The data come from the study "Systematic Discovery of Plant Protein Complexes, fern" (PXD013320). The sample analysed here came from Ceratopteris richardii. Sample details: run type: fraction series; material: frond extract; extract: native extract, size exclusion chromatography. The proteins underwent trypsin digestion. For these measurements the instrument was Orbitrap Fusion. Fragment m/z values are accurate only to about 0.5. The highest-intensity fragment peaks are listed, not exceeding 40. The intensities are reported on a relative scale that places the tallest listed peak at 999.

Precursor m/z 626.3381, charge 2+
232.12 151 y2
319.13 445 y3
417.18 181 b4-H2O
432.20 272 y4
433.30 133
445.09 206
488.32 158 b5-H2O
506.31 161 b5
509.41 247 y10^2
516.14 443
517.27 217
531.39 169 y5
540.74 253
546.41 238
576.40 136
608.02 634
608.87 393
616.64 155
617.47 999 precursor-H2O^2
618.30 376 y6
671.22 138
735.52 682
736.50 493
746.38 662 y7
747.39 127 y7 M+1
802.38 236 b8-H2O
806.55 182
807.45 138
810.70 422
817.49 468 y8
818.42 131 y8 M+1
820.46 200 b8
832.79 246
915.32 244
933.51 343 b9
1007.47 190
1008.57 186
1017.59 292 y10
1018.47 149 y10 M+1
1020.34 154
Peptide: SFSLAQSVLSGR, almost certain, 99%
PTMs: none
Formula: C54H90N16O18
Precursor error: -0.2 ppm
Bonds covered: 8 of 11
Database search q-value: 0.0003
Measured neutral mass: 1250.662 Da
Residues whose order the peaks leave open: S1-F2, S3-L4, G11-R12